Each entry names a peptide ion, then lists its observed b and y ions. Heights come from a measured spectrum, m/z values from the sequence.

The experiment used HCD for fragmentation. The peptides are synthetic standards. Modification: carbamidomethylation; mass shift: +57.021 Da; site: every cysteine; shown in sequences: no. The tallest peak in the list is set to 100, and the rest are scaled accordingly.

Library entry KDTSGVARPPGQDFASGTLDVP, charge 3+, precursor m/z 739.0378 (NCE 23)
116.071/47 y1
173.092/1 b3 2+
215.139/5 y2
330.166/4 y3
330.172/4 b7 2+
408.222/1 b8 2+
728.863/2 b14 2+
764.381/22 b15 2+
807.897/12 b16 2+
836.408/12 b17 2+
886.932/25 b18 2+
943.474/10 b19 2+
1000.987/100 b20 2+
1050.521/65 b21 2+

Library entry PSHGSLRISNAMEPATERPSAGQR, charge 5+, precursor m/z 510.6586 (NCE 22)
350.521/1 b10 3+
358.188/1 y10 3+
374.200/3 b11 3+
386.215/1 y7 2+
390.539/61 y11 3+
417.880/1 b12 3+
433.553/1 y12 3+
450.736/3 y8 2+
460.894/7 b13 3+
477.233/1 y13 3+
493.245/1 b14 3+
501.260/17 y9 2+
525.278/8 b10 2+
536.778/8 y10 2+
560.797/69 b11 2+
585.305/100 y11 2+
626.317/30 b12 2+
649.826/12 y12 2+
690.838/34 b13 2+
715.346/1 y13 2+

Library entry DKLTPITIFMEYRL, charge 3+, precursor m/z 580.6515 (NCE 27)
132.102/13 y1
244.129/4 b2
278.160/3 b5 2+
288.203/7 y2
334.703/1 b6 2+
356.178/11 y5 2+
357.213/2 b3
385.226/24 b7 2+
429.713/27 y6 2+
441.768/7 b8 2+
451.266/36 y3
458.261/24 b4
486.255/7 y7 2+
515.303/7 b9 2+
536.778/2 y8 2+
555.314/14 b5
580.309/100 y4
641.847/5 y10 2+
668.398/21 b6
711.349/100 y5
769.445/50 b7
804.926/5 b13 2+
858.418/99 y6
882.529/45 b8
971.502/14 y7
1029.598/14 b9
1072.550/9 y8

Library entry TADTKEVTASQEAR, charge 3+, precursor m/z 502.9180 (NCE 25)
173.092/32 b2
175.119/1 y1
246.156/3 y2
252.132/2 y4 2+
295.648/7 y5 2+
331.167/3 y6 2+
375.199/7 y3
423.714/4 b8 2+
502.748/40 b10 2+
503.257/100 y4
559.794/2 y10 2+
590.289/20 y5
610.318/7 y11 2+
646.304/2 b6
661.326/12 y6
667.831/35 y12 2+
703.350/8 y13 2+
745.373/6 b7
762.374/6 y7
846.420/3 b8

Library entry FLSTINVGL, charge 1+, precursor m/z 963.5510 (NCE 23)
261.160/2 b2
288.192/1 y3
348.192/2 b3
402.235/12 y4
449.239/9 b4
562.324/23 b5
616.366/7 y6
676.366/24 b6
703.398/9 y7
775.435/100 b7
816.483/1 y8
832.456/10 b8

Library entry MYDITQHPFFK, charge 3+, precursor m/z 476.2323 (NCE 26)
147.113/14 y1
269.655/4 y4 2+
294.181/16 y2
295.111/15 b2
338.184/3 y5 2+
402.214/2 y6 2+
410.138/12 b3
441.250/8 y3
445.197/1 b7 2+
452.737/35 y7 2+
509.279/34 y8 2+
523.222/1 b4
538.302/73 y4
566.793/100 y9 2+
624.270/1 b5
648.325/98 y10 2+
675.361/28 y5
752.328/1 b6
803.420/14 y6
904.468/50 y7
1017.552/9 y8
1132.579/5 y9

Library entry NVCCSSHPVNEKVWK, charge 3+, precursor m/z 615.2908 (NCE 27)
147.113/4 y1
214.119/10 b2
333.192/4 y2
374.149/1 b3
432.261/1 y3
500.285/5 y8 2+
655.846/6 y11 2+
735.862/16 y12 2+
803.441/2 y6
815.877/100 y13 2+
865.411/5 y14 2+
999.562/9 y8

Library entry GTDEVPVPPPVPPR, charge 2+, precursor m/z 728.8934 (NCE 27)
274.103/2 b3
369.224/5 y3
380.229/20 y7 2+
403.146/13 b4
478.290/2 y9 2+
502.214/15 b5
527.824/1 y10 2+
565.346/1 y5
599.267/2 b6
662.398/2 y6
698.336/6 b7
759.451/31 y7
795.388/1 b8
858.520/2 y8
955.572/100 y9
1054.641/2 y10
1088.562/1 b11